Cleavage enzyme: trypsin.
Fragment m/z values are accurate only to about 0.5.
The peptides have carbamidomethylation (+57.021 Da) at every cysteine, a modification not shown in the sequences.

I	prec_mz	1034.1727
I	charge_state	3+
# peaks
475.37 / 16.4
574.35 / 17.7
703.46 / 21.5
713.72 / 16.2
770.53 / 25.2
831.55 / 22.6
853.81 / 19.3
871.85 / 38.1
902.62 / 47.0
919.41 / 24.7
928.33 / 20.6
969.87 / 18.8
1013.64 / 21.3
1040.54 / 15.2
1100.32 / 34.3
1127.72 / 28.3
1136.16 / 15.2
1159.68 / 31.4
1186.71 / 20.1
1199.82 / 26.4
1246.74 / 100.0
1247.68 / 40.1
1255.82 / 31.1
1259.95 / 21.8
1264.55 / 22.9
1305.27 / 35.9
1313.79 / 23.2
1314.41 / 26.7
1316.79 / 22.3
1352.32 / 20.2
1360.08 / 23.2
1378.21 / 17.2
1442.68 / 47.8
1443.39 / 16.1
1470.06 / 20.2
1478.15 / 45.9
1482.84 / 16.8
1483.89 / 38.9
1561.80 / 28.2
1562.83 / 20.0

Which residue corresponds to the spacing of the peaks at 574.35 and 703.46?
A gap of 129.11 fits glutamate (E), residue mass 129.04.

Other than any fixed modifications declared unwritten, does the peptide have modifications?
No modification to report.

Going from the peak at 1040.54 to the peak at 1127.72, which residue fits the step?
It works out to 87.18, which fits serine (S) (residue mass 87.03).

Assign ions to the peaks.
m/z 475.37: y4
m/z 574.35: y5
m/z 703.46: y6
m/z 770.53: b15^2
m/z 831.55: y7
m/z 871.85: b17^2
m/z 902.62: y8
m/z 928.33: b18^2
m/z 1013.64: y9-H2O
m/z 1040.54: b10
m/z 1100.32: b21^2
m/z 1127.72: b11
m/z 1159.68: y10
m/z 1186.71: y22-H2O^2
m/z 1199.82: b23^2
m/z 1246.74: y11
m/z 1247.68: y11 M+1
m/z 1259.95: y23^2
m/z 1264.55: b24^2
m/z 1313.79: b25^2
m/z 1442.68: b27^2
m/z 1478.15: b28^2
m/z 1561.80: y14
m/z 1562.83: y14 M+1

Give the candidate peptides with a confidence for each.
AQQAAIKEEASANNLSDISQEAQEVQEAK
How sure: 0.99
Could also be: nothing close

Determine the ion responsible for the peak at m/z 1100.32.
The ion b21^2 gives the peak at m/z 1100.32; it corresponds to the first 21 residues (AQQAAIKEEASANNLSDISQE), charge 2+.

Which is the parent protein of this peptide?
Uncharacterized protein (NWMN_1631, A0A0H3KH29), residues 261 to 289.

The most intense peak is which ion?
Peak m/z 1246.74 -> y11: the last 11 residues (SQEAQEVQEAK), charge 1+.

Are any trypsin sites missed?
1 missed: after K7.